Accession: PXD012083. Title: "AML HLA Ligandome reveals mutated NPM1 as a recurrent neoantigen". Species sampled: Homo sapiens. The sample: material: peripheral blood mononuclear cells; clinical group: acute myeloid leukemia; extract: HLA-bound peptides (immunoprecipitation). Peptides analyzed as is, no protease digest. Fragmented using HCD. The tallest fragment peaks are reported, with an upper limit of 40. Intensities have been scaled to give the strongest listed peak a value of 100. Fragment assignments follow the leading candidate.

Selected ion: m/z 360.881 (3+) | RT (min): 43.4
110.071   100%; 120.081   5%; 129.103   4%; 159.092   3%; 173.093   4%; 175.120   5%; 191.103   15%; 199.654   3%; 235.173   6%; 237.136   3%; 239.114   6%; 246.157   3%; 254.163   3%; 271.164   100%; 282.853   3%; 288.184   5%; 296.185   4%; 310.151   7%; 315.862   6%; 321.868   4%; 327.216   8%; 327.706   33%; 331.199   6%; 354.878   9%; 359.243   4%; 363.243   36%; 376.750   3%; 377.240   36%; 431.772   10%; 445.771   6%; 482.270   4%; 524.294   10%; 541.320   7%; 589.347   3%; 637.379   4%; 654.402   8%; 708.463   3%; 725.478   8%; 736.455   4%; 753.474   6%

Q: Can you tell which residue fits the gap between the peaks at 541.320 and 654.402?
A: Peak-to-peak difference 113.082; matches leucine or isoleucine (L/I), residue mass 113.084.

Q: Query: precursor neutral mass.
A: (m/z − 1.00728) × 3 = 1079.621 Da.

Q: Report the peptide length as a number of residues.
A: Residue count: 9.

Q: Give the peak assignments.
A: {"y2": 191.103, "b4": 541.320, "b4(2+)": 271.164, "b5": 654.402, "b5(2+)": 327.706, "b6": 753.474, "b6(2+)": 377.240, "b7(2+)": 445.771, "y2-H2O": 173.093, "y3-H2O": 310.151, "b2-NH3": 296.185, "b4-NH3": 524.294, "b5-NH3": 637.379, "a6": 725.478, "precursor-H2O(3+)": 354.878, "internal-VH": 237.136, "internal-HT": 239.114, "immonium H": 110.071}

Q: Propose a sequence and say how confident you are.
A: RRLDLVHTA [99%]

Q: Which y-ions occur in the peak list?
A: y2.

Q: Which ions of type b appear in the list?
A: b4, b5, b6 and b7.